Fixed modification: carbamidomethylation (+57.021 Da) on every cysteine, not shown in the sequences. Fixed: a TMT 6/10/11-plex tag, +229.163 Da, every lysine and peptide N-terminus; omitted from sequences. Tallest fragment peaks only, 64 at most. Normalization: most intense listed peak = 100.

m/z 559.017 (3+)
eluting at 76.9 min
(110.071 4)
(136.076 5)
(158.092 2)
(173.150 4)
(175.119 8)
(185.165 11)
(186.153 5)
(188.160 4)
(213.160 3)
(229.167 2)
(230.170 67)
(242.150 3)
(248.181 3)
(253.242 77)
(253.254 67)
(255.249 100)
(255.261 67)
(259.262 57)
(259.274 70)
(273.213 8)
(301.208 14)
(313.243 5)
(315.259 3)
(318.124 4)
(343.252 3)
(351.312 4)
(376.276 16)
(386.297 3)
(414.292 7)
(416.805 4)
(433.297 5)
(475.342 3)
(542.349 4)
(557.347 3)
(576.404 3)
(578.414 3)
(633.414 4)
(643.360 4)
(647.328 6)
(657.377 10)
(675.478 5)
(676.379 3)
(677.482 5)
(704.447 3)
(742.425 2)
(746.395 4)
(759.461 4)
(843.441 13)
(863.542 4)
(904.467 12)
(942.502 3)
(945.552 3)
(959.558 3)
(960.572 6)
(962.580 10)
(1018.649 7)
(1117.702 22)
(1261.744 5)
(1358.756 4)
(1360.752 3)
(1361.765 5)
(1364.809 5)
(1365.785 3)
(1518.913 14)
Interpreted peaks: 230.170 [whole tag] | 376.276 [y1] | 301.208 [b1] | 843.441 [b6] | 657.377 [b4] | 273.213 [a1] | 414.292 [b2] | 1261.744 [y7] | 416.805 [y3 2+] | 542.349 [b3] | 386.297 [a2] | 942.502 [b7]
Interpretation: AIQDADVKK
Confidence: 90%
Alternatives: none found
Modified residues: only the fixed ones
Matched intensity: 19%
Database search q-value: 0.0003
From protein: Molecular chaperone DnaK (MGAL_10B029984, A0A8B6FW92)
Protein's organism: Mytilus galloprovincialis
Observed mass: 1674.029 Da
Order taken from the database: A5-D6

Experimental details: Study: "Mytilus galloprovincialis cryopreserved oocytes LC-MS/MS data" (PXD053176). The sample was sourced from Mytilus galloprovincialis. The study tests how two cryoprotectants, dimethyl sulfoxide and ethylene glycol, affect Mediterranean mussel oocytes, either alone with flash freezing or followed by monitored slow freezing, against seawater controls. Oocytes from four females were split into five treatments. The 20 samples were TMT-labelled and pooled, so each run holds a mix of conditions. Sample conditions: material: oocytes; multiplexed conditions: seawater control, DMSO 1.5 M, ethylene glycol 1.5 M, each cryoprotectant with flash freezing or monitored slow freezing; fraction: 4. Digestion protease: trypsin. Data were collected on LTQ Orbitrap Elite.